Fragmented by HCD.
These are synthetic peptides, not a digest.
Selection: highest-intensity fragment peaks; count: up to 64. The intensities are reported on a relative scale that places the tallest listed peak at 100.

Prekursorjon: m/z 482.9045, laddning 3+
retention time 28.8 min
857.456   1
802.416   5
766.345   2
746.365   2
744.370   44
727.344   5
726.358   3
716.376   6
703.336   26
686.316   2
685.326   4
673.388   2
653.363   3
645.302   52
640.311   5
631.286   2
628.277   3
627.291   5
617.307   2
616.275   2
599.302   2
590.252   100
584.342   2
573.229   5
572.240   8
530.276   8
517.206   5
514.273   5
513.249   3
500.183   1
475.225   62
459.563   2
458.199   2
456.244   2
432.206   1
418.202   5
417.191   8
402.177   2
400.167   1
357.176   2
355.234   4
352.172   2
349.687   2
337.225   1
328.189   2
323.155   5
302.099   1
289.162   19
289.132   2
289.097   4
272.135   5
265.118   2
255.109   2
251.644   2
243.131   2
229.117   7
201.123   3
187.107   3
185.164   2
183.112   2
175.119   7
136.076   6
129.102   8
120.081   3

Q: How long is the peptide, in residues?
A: 12 amino acid residues.

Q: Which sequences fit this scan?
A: KC(+57.02)QLDVLDGENR
Estimated confidence: secure, 99%

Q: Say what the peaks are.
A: 175.119 y1 | 201.123 int(LD-28) | 229.117 int(LD) | 272.135 y2-17 | 289.097 int(C(+57.02)Q) | 289.132 b2 | 289.162 y2 | 302.099 int(DGE) | 323.155 b5(2+) | 328.189 int(LDV) | 352.172 y6(2+) | 357.176 int(QLD) | 400.167 b3-17 | 402.177 int(C(+57.02)QL) | 417.191 b3 | 418.202 y3 | 456.244 int(QLDV) | 458.199 y4-17 | 475.225 y4 | 513.249 b4-17 | 517.206 int(C(+57.02)QLD) | 530.276 b4 | 572.240 y5-18 | 573.229 y5-17 | 590.252 y5 | 617.307 a5 | 627.291 b5-18 | 628.277 b5-17 | 645.302 b5 | 685.326 y6-18 | 686.316 y6-17 | 703.336 y6 | 716.376 a6 | 726.358 b6-18 | 727.344 b6-17 | 744.370 b6 | 857.456 b7

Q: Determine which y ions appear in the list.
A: y1, y2, y3, y4, y5 and y6.

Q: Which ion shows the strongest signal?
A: Ion: y5. m/z: 590.252. Corresponds to the last 5 residues (DGENR), charge 1+.

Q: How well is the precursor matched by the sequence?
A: We calculate m/z 482.9050, so the error is -1.1 ppm.